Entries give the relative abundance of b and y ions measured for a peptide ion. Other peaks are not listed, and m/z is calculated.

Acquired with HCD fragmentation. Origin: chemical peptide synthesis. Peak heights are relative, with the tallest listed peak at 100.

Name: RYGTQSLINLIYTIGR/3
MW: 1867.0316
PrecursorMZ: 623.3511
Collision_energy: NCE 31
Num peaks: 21
175.12 4 y(1)+
232.14 6 y(2)+
345.22 7 y(3)+
347.17 5 b(6)++
403.71 6 b(7)++
446.27 25 y(4)+
460.25 7 b(8)++
478.24 2 b(4)+
517.27 6 b(9)++
573.82 24 b(10)++
606.30 8 b(5)+
609.34 100 y(5)+
693.33 25 b(6)+
722.42 55 y(6)+
806.42 52 b(7)+
835.50 16 y(7)+
919.50 20 b(8)+
949.55 39 y(8)+
1033.54 31 b(9)+
1062.63 8 y(9)+
1146.63 16 b(10)+

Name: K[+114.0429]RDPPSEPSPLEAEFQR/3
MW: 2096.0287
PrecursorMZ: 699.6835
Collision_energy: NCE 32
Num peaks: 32
175.12 7 y(1)+
257.64 1 b(3)++
303.18 3 y(2)+
306.17 5 b(4)++
354.69 7 b(5)++
398.21 5 b(6)++
399.25 4 b(2)+
446.73 2 y(7)++
450.25 13 y(3)+
462.73 11 b(7)++
495.26 49 y(8)++
511.26 8 b(8)++
514.27 32 b(3)+
538.77 3 y(9)++
554.77 6 b(9)++
579.29 13 y(4)+
587.30 9 y(10)++
603.30 3 b(10)++
611.33 10 b(4)+
650.33 42 y(5)+
695.34 1 y(12)++
724.36 2 b(12)++
779.37 67 y(6)+
792.39 4 y(14)++
795.41 15 b(6)+
892.45 36 y(7)+
924.45 100 b(7)+
989.51 87 y(8)+
1076.54 24 y(9)+
1108.54 20 b(9)+
1173.59 34 y(10)+
1389.66 1 y(12)+

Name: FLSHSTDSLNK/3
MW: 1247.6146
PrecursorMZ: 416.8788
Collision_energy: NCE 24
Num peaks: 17
147.11 6 y(1)+
243.13 3 b(4)++
261.16 14 b(2)+
286.64 1 b(5)++
374.24 3 y(3)+
394.68 2 b(7)++
438.20 1 b(8)++
451.22 31 y(8)++
461.27 12 y(4)+
494.74 100 y(9)++
551.28 70 y(10)++
576.30 9 y(5)+
677.35 8 y(6)+
764.38 28 y(7)+
788.36 1 b(7)+
875.39 3 b(8)+
901.44 2 y(8)+

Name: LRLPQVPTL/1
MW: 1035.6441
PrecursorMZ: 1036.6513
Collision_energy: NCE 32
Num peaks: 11
270.19 22 b(2)+
330.20 14 y(3)+
383.28 29 b(3)+
429.27 7 y(4)+
480.33 6 b(4)+
608.39 10 b(5)+
654.38 17 y(6)+
707.46 22 b(6)+
767.47 9 y(7)+
905.56 6 b(8)+
923.57 100 y(8)+

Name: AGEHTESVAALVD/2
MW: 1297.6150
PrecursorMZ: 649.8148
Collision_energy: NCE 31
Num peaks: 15
233.11 37 y(2)+
258.11 2 b(3)+
346.20 3 y(3)+
395.17 2 b(4)+
406.18 7 b(8)++
441.70 31 b(9)++
477.22 25 b(10)++
496.22 2 b(5)+
533.76 4 b(11)++
625.26 4 b(6)+
712.29 6 b(7)+
811.36 18 b(8)+
882.40 34 b(9)+
953.43 100 b(10)+
1066.52 37 b(11)+

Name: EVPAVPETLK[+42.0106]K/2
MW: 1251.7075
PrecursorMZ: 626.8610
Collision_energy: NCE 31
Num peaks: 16
147.11 2 y(1)+
229.12 4 b(2)+
317.22 6 y(2)+
379.23 4 y(6)++
397.21 5 b(4)+
428.76 3 y(7)++
430.30 2 y(3)+
496.28 2 b(5)+
512.81 29 y(9)++
531.35 5 y(4)+
593.33 1 b(6)+
660.39 2 y(5)+
757.45 100 y(6)+
856.51 12 y(7)+
927.55 7 y(8)+
1024.60 18 y(9)+

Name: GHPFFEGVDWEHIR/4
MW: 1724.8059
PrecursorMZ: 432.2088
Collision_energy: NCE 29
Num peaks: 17
175.12 50 y(1)+
195.09 67 b(2)+
288.20 30 y(2)+
292.14 16 b(3)+
358.16 7 b(6)++
370.70 42 y(5)++
425.26 64 y(3)+
428.21 100 y(6)++
439.21 84 b(4)+
477.74 14 y(7)++
506.25 77 y(8)++
554.30 79 y(4)+
570.78 14 y(9)++
586.28 61 b(5)+
740.38 55 y(5)+
772.34 12 b(7)+
855.41 81 y(6)+

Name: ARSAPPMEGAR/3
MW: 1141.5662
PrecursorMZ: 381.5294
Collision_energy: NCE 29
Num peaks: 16
158.09 6 b(3)++
175.12 18 y(1)+
193.61 4 b(4)++
242.14 46 b(5)++
246.16 2 y(2)+
290.66 13 b(6)++
303.18 24 y(3)+
315.18 6 b(3)+
330.66 3 y(6)++
379.19 3 y(7)++
386.21 100 b(4)+
432.22 43 y(4)+
483.27 17 b(5)+
563.26 27 y(5)+
660.31 24 y(6)+
711.36 5 b(7)+

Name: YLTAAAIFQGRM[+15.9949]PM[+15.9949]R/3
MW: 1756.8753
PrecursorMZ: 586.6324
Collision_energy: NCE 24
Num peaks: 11
277.15 20 b(2)+
378.20 4 b(3)+
520.28 1 b(5)+
527.75 4 y(8)++
566.24 2 y(4)+
584.29 5 y(9)++
619.81 13 y(10)++
655.33 20 y(11)++
690.85 20 y(12)++
741.37 100 y(13)++
797.91 9 y(14)++